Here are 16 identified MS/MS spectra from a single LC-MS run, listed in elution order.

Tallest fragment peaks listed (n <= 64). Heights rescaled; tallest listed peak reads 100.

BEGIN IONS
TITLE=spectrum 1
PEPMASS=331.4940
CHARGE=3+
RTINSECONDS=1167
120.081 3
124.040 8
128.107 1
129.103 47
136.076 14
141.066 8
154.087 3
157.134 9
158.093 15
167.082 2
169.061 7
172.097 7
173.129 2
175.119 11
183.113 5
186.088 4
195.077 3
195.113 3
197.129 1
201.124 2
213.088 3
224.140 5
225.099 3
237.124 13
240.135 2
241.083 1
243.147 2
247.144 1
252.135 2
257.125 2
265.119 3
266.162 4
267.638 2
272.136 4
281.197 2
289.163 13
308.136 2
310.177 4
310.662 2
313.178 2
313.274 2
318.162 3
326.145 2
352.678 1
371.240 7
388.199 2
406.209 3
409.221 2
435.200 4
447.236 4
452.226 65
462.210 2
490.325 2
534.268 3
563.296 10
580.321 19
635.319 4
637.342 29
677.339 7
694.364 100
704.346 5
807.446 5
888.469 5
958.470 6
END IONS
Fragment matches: 310.177 y2 +KY; 447.236 y3 +H; 534.268 y4 +S; 267.638 y4++; 635.319 y5 +T; 318.162 y5++; 241.083 b2-H2O; 136.076 imm. Y
ID: EEVTSHKY [very likely]
Modified residues: none
Backbone bonds with an ion: 4 of 7
Taxon: Homo sapiens
Measured neutral mass: 991.460 Da
Order taken from the database: E1-V3, K7-Y8
Probably mixed in: NAIGGKYNR (3+, m/z 331.51): 175.119 y1; 186.088 b2; 289.163 y2; 452.226 y3; 580.321 y4; 637.342 y5; 694.364 y6; 807.446 y7

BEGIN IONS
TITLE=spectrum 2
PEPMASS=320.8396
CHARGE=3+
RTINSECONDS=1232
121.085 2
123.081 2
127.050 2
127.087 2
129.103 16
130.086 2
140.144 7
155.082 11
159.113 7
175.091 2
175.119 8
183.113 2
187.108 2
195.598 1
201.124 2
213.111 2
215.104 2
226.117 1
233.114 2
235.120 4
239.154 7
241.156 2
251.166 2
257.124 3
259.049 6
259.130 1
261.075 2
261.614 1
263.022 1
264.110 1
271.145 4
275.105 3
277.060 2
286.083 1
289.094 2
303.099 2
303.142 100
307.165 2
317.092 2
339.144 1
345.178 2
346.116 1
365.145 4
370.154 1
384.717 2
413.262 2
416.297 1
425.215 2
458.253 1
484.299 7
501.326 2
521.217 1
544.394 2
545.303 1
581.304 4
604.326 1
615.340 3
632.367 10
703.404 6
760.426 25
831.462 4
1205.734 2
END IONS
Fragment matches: 175.119 y1 +R; 501.326 y4 +AVR; 251.166 y4++; 632.367 y5 +M; 703.404 y6 +A; 760.426 y7 +G; 831.462 y8 +A; 413.262 y3-NH3; 484.299 y4-NH3; 615.340 y5-NH3; 458.253 internal-MAVR
ID: EAGAMAVRR [near certain]
Modified residues: none
Backbone bonds with an ion: 6 of 8
Taxon: Homo sapiens
Measured neutral mass: 959.497 Da
Order taken from the database: A6-R8

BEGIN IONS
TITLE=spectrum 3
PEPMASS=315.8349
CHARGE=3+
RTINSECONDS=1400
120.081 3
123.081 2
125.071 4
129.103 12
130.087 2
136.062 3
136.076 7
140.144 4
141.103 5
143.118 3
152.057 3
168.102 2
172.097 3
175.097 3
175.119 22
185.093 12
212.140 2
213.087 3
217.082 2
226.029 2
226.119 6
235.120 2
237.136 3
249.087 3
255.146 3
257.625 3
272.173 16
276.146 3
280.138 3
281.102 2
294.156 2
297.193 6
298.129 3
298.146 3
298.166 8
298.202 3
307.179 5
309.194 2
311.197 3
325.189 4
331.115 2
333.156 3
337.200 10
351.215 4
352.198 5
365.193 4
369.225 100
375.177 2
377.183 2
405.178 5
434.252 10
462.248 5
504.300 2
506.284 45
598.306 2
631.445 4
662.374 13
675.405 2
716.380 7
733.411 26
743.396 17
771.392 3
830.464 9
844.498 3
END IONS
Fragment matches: 175.119 y1 +R; 272.173 y2 +P; 369.225 y3 +P; 506.284 y4 +H; 662.374 y6 +GV; 733.411 y7 +A; 830.464 y8 +P; 213.087 b2 +DP; 255.146 y2-NH3; 351.215 y3-H2O; 352.198 y3-NH3; 716.380 y7-NH3; 280.138 b6-H2O++; 185.093 a2; 226.119 internal-PAG; 235.120 internal-HP; 237.136 internal-VH; 294.156 internal-GVH; 325.189 internal-PAGV; 365.193 internal-AGVH; 462.248 internal-PAGVH
ID: DPAGVHPPR [near certain]
Modified residues: none
Backbone bonds with an ion: 7 of 8
Taxon: Homo sapiens
Measured neutral mass: 944.483 Da
Order taken from the database: G4-V5

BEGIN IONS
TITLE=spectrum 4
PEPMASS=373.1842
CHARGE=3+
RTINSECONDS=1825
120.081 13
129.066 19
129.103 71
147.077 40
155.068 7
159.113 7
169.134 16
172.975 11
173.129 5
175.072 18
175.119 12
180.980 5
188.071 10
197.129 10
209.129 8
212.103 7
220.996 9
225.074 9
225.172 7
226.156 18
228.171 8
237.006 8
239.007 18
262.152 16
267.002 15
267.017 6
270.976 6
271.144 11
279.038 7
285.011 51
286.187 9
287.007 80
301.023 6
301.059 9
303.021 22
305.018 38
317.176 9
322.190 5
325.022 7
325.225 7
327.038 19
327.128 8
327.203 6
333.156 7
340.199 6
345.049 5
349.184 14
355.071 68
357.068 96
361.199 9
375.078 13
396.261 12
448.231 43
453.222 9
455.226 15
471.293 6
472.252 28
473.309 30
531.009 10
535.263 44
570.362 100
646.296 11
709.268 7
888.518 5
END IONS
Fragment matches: 361.199 y2 +RW; 448.231 y3 +S; 535.263 y4 +S; 226.156 b2 +KP; 340.199 b3 +N; 455.226 b4 +D; 646.296 y5-NH3; 209.129 b2-NH3; 322.190 b3-H2O
ID: KPNDQSSRW [very likely]
Modified residues: none
Backbone bonds with an ion: 6 of 8
Taxon: Homo sapiens
Measured neutral mass: 1116.531 Da
Order taken from the database: K1-P2, R8-W9

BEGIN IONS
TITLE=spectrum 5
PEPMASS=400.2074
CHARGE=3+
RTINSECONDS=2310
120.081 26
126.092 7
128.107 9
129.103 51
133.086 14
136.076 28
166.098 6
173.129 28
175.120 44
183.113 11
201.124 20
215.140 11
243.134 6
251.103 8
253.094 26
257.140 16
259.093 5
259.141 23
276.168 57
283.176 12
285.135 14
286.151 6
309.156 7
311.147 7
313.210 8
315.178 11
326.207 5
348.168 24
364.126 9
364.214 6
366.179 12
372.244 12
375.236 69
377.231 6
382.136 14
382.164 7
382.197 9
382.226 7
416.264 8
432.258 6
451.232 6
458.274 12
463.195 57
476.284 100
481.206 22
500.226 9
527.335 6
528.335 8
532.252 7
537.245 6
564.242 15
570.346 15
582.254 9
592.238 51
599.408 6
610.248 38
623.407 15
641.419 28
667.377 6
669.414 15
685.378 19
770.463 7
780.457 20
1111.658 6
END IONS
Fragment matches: 175.120 y1 +R; 276.168 y2 +T; 375.236 y3 +V; 476.284 y4 +T; 366.179 b3 +EVH; 481.206 b4 +D; 610.248 b5 +E; 259.141 y2-NH3; 458.274 y4-H2O; 348.168 b3-H2O; 463.195 b4-H2O; 592.238 b5-H2O; 201.124 a2; 582.254 a5; 215.140 internal-IT; 243.134 internal-EI; 253.094 internal-HD; 364.126 internal-HDE-H2O; 382.136 internal-HDE
ID: EVHDEITVTR [near certain]
Modified residues: none
Backbone bonds with an ion: 7 of 9
Taxon: Homo sapiens
Measured neutral mass: 1197.600 Da
Order taken from the database: E1-H3

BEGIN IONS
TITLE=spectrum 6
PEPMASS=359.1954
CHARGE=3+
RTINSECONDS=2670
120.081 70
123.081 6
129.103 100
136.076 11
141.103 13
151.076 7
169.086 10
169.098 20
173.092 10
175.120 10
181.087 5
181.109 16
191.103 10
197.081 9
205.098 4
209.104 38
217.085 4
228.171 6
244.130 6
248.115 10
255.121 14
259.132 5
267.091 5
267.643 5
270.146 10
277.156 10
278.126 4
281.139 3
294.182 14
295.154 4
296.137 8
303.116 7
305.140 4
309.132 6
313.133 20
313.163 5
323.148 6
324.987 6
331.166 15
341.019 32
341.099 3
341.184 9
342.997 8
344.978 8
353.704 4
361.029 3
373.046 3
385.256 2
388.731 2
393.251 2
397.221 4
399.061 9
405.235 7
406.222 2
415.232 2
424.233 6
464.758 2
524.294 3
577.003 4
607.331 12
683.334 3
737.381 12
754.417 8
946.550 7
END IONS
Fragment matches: 294.182 y2 +KF; 393.251 y3 +V; 524.294 y4 +M; 209.104 b2 +HA; 296.137 b3 +S; 424.233 b4 +K; 683.334 b6 +QM; 277.156 y2-NH3; 278.126 b3-H2O; 406.222 b4-H2O; 267.643 b5-H2O++; 181.109 a2; 415.232 internal-ASKQ; 120.081 imm. F
ID: HASKQMVKF [near certain]
Modified residues: none
Backbone bonds with an ion: 6 of 8
Taxon: Homo sapiens
Measured neutral mass: 1074.564 Da
Order taken from the database: H1-A2, K8-F9

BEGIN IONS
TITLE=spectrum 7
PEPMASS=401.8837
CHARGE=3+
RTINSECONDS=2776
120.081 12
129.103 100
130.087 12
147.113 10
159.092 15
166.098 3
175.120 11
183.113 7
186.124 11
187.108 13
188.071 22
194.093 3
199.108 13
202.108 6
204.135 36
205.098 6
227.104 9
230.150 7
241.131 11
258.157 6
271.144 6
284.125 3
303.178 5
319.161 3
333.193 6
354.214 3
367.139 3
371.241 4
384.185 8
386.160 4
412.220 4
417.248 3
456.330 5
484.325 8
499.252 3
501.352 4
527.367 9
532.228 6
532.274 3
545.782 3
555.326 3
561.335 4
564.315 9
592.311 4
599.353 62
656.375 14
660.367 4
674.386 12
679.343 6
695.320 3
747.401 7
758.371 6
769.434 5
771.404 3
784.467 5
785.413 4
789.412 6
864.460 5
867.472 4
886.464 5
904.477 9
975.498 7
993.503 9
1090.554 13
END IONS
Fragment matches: 205.098 y1 +W; 333.193 y2 +K; 592.311 y5 +SAT; 679.343 y6 +S; 864.460 y8 +GK; 993.503 y9 +E; 1090.554 y10 +P; 545.782 y10++; 975.498 y9-H2O; 159.092 imm. W
ID: LPEGKSSATKW [very likely]
Modified residues: none
Backbone bonds with an ion: 7 of 10
Taxon: Homo sapiens
Measured neutral mass: 1202.629 Da
Order taken from the database: G4-K5, S7-T9

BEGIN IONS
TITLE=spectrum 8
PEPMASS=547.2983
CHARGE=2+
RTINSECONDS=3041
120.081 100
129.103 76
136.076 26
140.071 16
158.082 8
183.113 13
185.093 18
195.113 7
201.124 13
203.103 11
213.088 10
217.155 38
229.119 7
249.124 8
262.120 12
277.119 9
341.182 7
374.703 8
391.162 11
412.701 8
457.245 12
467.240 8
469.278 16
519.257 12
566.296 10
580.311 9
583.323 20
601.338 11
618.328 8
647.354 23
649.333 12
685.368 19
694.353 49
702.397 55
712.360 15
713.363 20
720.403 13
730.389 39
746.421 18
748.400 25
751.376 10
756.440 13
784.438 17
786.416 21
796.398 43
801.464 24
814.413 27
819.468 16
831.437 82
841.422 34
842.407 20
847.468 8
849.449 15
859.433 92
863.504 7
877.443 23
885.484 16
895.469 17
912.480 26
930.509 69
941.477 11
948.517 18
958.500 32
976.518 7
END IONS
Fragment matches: 217.155 y2 +VV; 863.504 y7; 601.338 b5; 748.400 b6 +F; 374.703 b6++; 877.443 b7 +E; 976.518 b8 +V; 213.088 b2-H2O; 341.182 b3-H2O; 469.278 b4-H2O; 583.323 b5-H2O; 730.389 b6-H2O; 859.433 b7-H2O; 958.500 b8-H2O; 203.103 a2; 720.403 a6; 849.449 a7; 948.517 a8; 391.162 internal-NFE; 519.257 internal-KNFE; 120.081 imm. F
ID: ETKKNFEVV [near certain]
Modified residues: none
Backbone bonds with an ion: 5 of 8
Taxon: Homo sapiens
Measured neutral mass: 1092.582 Da
Order taken from the database: E1-T2, K3-N5

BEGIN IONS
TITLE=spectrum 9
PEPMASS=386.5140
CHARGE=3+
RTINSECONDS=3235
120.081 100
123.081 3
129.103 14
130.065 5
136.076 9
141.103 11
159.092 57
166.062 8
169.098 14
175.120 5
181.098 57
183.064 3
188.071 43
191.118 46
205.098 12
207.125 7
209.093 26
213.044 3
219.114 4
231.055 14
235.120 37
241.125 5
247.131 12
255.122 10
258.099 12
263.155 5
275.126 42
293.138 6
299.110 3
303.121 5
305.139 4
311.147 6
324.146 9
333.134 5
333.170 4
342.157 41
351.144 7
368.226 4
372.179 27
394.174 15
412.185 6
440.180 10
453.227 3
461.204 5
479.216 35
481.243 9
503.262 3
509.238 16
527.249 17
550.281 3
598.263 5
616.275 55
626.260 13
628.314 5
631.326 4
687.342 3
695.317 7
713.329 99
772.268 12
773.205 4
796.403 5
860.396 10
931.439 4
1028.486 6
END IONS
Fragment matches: 205.098 y1 +W; 342.157 y2 +H; 479.216 y3 +H; 616.275 y4 +H; 713.329 y5 +P; 860.396 y6 +F; 931.439 y7 +A; 1028.486 y8 +P; 324.146 y2-H2O; 461.204 y3-H2O; 598.263 y4-H2O; 209.093 b2-H2O; 141.103 internal-PA-CO; 169.098 internal-PA; 191.118 internal-AF-CO; 207.125 internal-PH-CO; 219.114 internal-AF; 235.120 internal-PH; 247.131 internal-HH-CO; 275.126 internal-HH; 372.179 internal-PHH; 412.185 internal-HHH; 453.227 internal-AFPH; 509.238 internal-PHHH; 550.281 internal-PAFPH; 687.342 internal-PAFPHH; 120.081 imm. F; 159.092 imm. W
ID: EPAFPHHHW [near certain]
Modified residues: none
Backbone bonds with an ion: 8 of 8
Taxon: Homo sapiens
Measured neutral mass: 1156.520 Da
Order taken from the database: none

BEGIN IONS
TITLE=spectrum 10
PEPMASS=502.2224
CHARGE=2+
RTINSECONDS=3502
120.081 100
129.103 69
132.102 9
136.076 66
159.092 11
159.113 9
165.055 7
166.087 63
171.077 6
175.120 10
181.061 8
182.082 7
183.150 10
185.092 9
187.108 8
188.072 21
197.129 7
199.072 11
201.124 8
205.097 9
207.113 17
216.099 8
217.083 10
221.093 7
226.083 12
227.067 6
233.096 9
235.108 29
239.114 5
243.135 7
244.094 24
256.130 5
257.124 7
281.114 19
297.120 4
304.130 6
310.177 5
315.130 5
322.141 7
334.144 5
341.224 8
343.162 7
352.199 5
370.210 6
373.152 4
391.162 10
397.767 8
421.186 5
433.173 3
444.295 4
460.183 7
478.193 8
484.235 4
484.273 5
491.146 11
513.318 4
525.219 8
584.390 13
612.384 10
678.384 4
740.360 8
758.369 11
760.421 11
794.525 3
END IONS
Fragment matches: 166.087 y1 +F; 281.114 y2 +D; 235.108 b2 +YA; 322.141 b3 +S; 304.130 b3-H2O; 391.162 b4-H2O; 478.193 b5-H2O; 207.113 a2; 159.113 internal-SV-CO; 187.108 internal-SV; 216.099 internal-QD-CO; 244.094 internal-QD; 343.162 internal-VQD; 120.081 imm. F; 136.076 imm. Y
ID: YASSSVQDF [very likely]
Modified residues: none
Backbone bonds with an ion: 4 of 8
Taxon: Homo sapiens
Measured neutral mass: 1002.430 Da
Order taken from the database: Y1-A2, S4-Q7

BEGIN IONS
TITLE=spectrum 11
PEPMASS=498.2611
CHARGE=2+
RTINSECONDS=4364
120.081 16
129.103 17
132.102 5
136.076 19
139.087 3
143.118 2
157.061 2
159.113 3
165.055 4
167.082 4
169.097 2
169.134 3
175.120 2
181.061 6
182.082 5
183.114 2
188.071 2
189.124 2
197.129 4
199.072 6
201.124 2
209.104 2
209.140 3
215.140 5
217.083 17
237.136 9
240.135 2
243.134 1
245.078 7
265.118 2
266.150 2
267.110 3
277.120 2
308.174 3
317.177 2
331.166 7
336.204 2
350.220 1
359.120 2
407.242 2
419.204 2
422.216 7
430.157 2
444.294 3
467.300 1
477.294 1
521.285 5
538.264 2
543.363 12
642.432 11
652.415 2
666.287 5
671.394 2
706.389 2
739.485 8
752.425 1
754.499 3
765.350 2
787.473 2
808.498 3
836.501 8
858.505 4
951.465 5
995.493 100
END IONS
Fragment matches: 467.300 y4; 245.078 b2 +DE; 359.120 b3 +N; 430.157 b4 +A; 666.287 b6 +VH; 765.350 b7 +V; 217.083 a2
ID: DENAVHVLV [very likely]
Modified residues: none
Backbone bonds with an ion: 6 of 8
Taxon: Homo sapiens
Measured neutral mass: 994.508 Da
Order taken from the database: D1-E2, L8-V9

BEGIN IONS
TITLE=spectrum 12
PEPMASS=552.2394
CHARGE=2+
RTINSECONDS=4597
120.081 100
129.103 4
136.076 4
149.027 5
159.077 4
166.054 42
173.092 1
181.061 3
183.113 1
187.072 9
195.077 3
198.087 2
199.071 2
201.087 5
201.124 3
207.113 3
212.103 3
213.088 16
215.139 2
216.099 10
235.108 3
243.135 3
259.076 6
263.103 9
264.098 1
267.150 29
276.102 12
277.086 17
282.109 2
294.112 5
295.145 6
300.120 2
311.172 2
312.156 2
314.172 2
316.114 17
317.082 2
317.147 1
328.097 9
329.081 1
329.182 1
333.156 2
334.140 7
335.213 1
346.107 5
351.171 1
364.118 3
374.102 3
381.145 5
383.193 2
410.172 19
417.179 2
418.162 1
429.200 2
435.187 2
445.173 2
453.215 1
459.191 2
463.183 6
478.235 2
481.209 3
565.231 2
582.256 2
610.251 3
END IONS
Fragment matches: 166.054 y1 +M[Oxidation]; 294.112 y2 +Q; 381.145 y3 +S; 295.145 b2 +FF; 410.172 b3 +D; 481.209 b4 +A; 610.251 b5 +E; 276.102 y2-H2O; 277.086 y2-NH3; 317.147 y3-CH4SO; 364.118 y3-NH3; 267.150 a2; 453.215 a4; 582.256 a5; 159.077 internal-DA-CO; 173.092 internal-AE-CO; 183.113 internal-LS-H2O; 187.072 internal-DA; 198.087 internal-SQ-H2O; 201.087 internal-AE; 201.124 internal-LS; 215.139 internal-EL-CO; 216.099 internal-SQ; 235.108 internal-FD-CO; 243.135 internal-EL; 263.103 internal-FD; 311.172 internal-LSQ-H2O; 314.172 internal-AEL; 316.114 internal-DAE; 329.182 internal-LSQ; 334.140 internal-FDA; 429.200 internal-DAEL; 463.183 internal-FDAE; 120.081 imm. F
ID: FFDAELSQM[Oxidation] [near certain]
Modified residues: oxidation on M9
Backbone bonds with an ion: 7 of 8
Taxon: Homo sapiens
Measured neutral mass: 1102.464 Da
Order taken from the database: none

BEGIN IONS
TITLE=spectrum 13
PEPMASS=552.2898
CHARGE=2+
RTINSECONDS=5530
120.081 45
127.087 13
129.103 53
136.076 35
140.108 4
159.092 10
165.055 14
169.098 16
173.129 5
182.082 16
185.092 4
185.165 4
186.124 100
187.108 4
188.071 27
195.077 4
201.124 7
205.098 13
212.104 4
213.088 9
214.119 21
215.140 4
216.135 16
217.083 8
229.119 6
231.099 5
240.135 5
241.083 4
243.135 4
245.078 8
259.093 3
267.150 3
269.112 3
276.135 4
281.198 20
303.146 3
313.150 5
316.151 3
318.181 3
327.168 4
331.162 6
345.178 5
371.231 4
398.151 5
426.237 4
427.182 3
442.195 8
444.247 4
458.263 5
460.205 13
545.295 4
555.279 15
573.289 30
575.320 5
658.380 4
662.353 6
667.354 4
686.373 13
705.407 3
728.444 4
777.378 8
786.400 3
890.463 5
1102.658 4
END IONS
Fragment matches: 205.098 y1 +W; 318.181 y2 +L; 575.320 y4 +KE; 662.353 y5 +S; 777.378 y6 +D; 890.463 y7 +I; 214.119 b2 +NV; 786.400 b7; 186.124 a2; 313.150 internal-DSK-H2O; 316.151 internal-IDS; 327.168 internal-SKE-H2O; 331.162 internal-DSK; 345.178 internal-SKE; 371.231 internal-KEL; 444.247 internal-IDSK; 458.263 internal-SKEL; 460.205 internal-DSKE; 159.092 imm. W
ID: NVIDSKELW [near certain]
Modified residues: none
Backbone bonds with an ion: 6 of 8
Taxon: Homo sapiens
Measured neutral mass: 1102.565 Da
Order taken from the database: N1-V2, K6-E7

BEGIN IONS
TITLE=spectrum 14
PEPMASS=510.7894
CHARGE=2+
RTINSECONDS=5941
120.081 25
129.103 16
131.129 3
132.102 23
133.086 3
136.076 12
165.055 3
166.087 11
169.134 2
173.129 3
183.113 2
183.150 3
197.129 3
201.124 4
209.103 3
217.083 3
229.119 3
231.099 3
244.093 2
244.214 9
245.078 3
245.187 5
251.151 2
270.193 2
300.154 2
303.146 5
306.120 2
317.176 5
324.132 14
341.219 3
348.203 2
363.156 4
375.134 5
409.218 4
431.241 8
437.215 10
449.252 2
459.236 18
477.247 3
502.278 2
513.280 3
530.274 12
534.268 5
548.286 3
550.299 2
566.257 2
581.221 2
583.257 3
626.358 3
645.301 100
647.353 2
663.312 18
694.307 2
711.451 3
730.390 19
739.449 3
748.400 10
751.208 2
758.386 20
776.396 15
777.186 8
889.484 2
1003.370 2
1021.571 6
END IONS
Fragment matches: 132.102 y1 +I; 245.187 y2 +I; 437.215 b4; 566.257 b5 +E; 663.312 b6 +P; 776.396 b7 +L; 889.484 b8 +I; 645.301 b6-H2O; 758.386 b7-H2O; 409.218 a4; 748.400 a7; 502.278 precursor-NH3++; 306.120 internal-EHG-H2O; 324.132 internal-EHG
ID: LEHGEPLII [very likely]; else EVYRDIIL [long shot]
Modified residues: none
Backbone bonds with an ion: 5 of 8
Taxon: Homo sapiens
Measured neutral mass: 1019.564 Da
Order taken from the database: L1-G4

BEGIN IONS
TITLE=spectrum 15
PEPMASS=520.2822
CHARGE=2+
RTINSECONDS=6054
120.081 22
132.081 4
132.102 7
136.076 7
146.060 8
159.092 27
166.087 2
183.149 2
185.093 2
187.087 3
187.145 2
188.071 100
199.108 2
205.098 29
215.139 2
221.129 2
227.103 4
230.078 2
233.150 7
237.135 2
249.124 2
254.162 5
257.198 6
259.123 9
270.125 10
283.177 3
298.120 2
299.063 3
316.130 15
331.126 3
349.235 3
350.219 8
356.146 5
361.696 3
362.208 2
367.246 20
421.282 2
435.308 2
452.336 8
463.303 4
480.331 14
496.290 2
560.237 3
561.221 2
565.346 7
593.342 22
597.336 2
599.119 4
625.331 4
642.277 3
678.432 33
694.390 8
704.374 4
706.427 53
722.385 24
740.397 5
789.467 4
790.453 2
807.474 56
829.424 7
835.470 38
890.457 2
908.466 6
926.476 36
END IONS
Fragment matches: 205.098 y1 +W; 560.237 y4 +PEE; 829.424 y6 +RL; 926.476 y7 +P; 367.246 b3 +LPR; 480.331 b4 +L; 706.427 b6 +PE; 835.470 b7 +E; 187.087 y1-H2O; 316.130 y2-H2O; 908.466 y7-H2O; 349.235 b3-H2O; 350.219 b3-NH3; 463.303 b4-NH3; 183.149 a2; 452.336 a4; 678.432 a6; 807.474 a7; 356.146 internal-PEE; 496.290 internal-RLPE; 593.342 internal-PRLPE; 722.385 internal-PRLPEE; 159.092 imm. W
ID: LPRLPEEW [near certain]
Modified residues: none
Backbone bonds with an ion: 6 of 7
Taxon: Homo sapiens
Measured neutral mass: 1038.550 Da
Order taken from the database: P5-E6

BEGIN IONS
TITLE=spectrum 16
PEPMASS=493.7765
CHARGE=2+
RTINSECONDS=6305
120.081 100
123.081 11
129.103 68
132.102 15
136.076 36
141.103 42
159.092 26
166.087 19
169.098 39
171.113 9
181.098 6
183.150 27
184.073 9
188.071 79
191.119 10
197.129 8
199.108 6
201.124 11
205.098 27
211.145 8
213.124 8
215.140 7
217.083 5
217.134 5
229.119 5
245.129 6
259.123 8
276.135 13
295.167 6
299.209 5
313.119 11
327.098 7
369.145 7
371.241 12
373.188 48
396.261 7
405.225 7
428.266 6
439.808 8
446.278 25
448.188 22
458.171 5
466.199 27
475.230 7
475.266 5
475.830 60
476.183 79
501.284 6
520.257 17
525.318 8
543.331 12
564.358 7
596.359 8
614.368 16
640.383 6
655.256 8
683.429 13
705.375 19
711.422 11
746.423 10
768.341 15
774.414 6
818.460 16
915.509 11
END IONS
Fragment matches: 205.098 y1 +W; 276.135 y2 +A; 373.188 y3 +P; 520.257 y4 +F; 705.375 y6 +GK; 818.460 y7 +L; 915.509 y8 +P; 169.098 b2 +AP; 614.368 b6; 711.422 b7 +P; 596.359 b6-H2O; 141.103 a2; 683.429 a7; 299.209 internal-LGK; 396.261 internal-PLGK; 446.278 internal-LGKF; 543.331 internal-PLGKF; 640.383 internal-PLGKFP; 120.081 imm. F; 159.092 imm. W
ID: APLGKFPAW [near certain]
Modified residues: none
Backbone bonds with an ion: 7 of 8
Taxon: Homo sapiens
Measured neutral mass: 985.538 Da
Order taken from the database: G4-K5

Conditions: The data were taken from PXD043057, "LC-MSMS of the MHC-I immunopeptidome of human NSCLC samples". The biological source of the sample is Homo sapiens. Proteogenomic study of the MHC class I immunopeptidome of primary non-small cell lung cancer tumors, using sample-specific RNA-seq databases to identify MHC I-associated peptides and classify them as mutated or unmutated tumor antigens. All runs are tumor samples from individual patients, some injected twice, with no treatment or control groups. Frozen tumor tissue homogenized in CHAPS lysis buffer; MHC I complexes immunoprecipitated with W6/32 antibody beads, acid-eluted, peptides desalted on C18 stage tips; label-free nanoLC-MS/MS (C18, positive mode) on Q Exactive HF or Orbitrap Exploris 480. The sample: material: lung tumor tissue; clinical group: non-small cell lung carcinoma; extract: MHC class I immunoprecipitation (W6/32), eluted peptides. Data were acquired on peptides that had not been treated with a protease.